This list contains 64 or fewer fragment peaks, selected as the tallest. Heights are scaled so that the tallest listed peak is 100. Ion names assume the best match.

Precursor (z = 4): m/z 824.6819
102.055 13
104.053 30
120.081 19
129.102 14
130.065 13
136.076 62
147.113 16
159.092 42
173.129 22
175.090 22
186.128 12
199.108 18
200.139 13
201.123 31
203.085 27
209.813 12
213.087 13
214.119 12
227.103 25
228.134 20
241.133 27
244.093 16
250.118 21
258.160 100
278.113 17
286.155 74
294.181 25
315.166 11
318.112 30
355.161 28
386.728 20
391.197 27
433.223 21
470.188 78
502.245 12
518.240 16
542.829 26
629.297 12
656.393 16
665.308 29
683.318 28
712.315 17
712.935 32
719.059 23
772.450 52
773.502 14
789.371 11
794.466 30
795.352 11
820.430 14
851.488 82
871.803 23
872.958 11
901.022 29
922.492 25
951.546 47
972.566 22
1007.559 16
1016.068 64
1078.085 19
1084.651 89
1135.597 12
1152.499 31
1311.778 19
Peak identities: 147.113 [y1 +K] | 294.181 [y2 +F] | 773.502 [y6] | 1084.651 [y9 +PVD] | 542.829 [y9^2] | 1311.778 [y11 +NI] | 656.393 [y11^2] | 712.935 [y12^2 +L] | 794.466 [y13^2 +Y] | 851.488 [y14^2 +N] | 901.022 [y15^2 +V] | 951.546 [y16^2 +T] | 1016.068 [y17^2 +E] | 871.803 [y22^3] | 286.155 [b2 +WV] | 433.223 [b3 +F] | 683.318 [b5 +SY] | 1152.499 [b9] | 129.102 [y1-18] | 1007.559 [y17-17^2] | 502.245 [b4-18] | 665.308 [b5-18] | 258.160 [a2] | 820.430 [precursor-17^4] | 173.129 [internal TV-28] | 199.108 [internal PE-28] | 200.139 [internal LN-28] | 201.123 [internal TV] | 214.119 [internal VN] | 227.103 [internal PE] | 228.134 [internal LN] | 244.093 [internal QD] | 250.118 [internal NY-28] | 278.113 [internal NY] | 315.166 [internal TVN] | 355.161 [internal PEQ] | 391.197 [internal NYL] | 470.188 [internal PEQD] | 712.315 [internal PEQDIE] | 102.055 [immonium E] | 120.081 [immonium F] | 136.076 [immonium Y] | 159.092 [immonium W]
Peptide: WVFSYPEQDIETVNYLNIPVDRPILFK - 99%
Modifications: none; Calculated mass: 3294.6965 Da; Precursor error: +0.6 ppm; Matched intensity: 76%; Bond coverage: 15 of 26; Source protein: Quinol oxidase subunit 2 (qoxA, P34957); Location: 142-168; Observed mass: 3294.698 Da; Residues whose order the peaks leave open: W1-V2, S4-Y5, P6-D9, N17-I18, P19-D21, R22-L25

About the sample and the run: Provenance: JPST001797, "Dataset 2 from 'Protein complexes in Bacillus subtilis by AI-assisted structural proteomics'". The sample comes from Bacillus subtilis subsp. subtilis str. 168. Experimental condition: strain: 168; material: cell debris (insoluble fraction); treatment: in-cell crosslinking with DSSO; fraction: SCX 3, SEC 6. For digestion, trypsin was used. The peptides were measured on Q Exactive HF.